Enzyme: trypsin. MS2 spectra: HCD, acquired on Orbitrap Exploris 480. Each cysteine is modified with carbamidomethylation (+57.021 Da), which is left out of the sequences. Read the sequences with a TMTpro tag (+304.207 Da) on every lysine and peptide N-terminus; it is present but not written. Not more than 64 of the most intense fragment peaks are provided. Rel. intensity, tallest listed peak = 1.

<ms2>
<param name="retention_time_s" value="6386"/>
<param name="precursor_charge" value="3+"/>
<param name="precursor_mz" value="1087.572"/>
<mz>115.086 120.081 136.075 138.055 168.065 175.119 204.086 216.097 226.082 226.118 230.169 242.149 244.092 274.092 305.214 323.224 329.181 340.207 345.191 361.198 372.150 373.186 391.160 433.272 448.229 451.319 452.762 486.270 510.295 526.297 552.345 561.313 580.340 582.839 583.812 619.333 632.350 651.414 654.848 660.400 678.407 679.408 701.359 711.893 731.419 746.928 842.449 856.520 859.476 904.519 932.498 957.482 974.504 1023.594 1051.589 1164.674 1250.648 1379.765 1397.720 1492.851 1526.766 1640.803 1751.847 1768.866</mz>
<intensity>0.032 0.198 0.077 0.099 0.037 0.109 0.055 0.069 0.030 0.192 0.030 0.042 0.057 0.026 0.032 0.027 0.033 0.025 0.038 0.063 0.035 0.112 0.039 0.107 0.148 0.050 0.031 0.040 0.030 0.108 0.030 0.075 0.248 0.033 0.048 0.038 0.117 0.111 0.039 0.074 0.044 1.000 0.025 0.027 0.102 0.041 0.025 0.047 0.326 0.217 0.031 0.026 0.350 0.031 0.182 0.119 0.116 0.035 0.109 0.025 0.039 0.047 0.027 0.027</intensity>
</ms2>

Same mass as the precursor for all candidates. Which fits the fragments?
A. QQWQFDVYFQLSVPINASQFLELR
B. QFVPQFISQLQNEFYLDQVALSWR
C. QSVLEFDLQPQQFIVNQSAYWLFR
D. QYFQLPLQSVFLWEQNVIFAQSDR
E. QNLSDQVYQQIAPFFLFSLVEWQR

Candidate B: QFVPQFISQLQNEFYLDQVALSWR.

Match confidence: 99%
Matched peaks: 120.081 [immonium F], 136.075 [immonium Y], 175.119 [y1], 216.097 [SQ internal], 226.082 [NE-H2O internal], 226.118 [PQ internal], 242.149 [QL internal], 244.092 [NE internal], 305.214 [cleaved tag], 329.181 [ISQ internal], 361.198 [y2], 372.150 [QNE internal], 373.186 [PQF internal], 391.160 [NEF internal], 433.272 [b1], 448.229 [y3], 486.270 [PQFI internal], 552.345 [a2], 561.313 [y4], 580.340 [b2], 632.350 [y5], 651.414 [a3], 679.408 [b3], 701.359 [PQFISQ internal], 731.419 [y6], 842.449 [y7-NH3], 859.476 [y7], 904.519 [b5], 957.482 [y8-NH3], 974.504 [y8], 1023.594 [a6], 1051.589 [b6], 1164.674 [b7], 1250.648 [y10], 1379.765 [b9], 1397.720 [y11], 1492.851 [b10], 1526.766 [y12], 1640.803 [y13], 1751.847 [y14-NH3], 1768.866 [y14]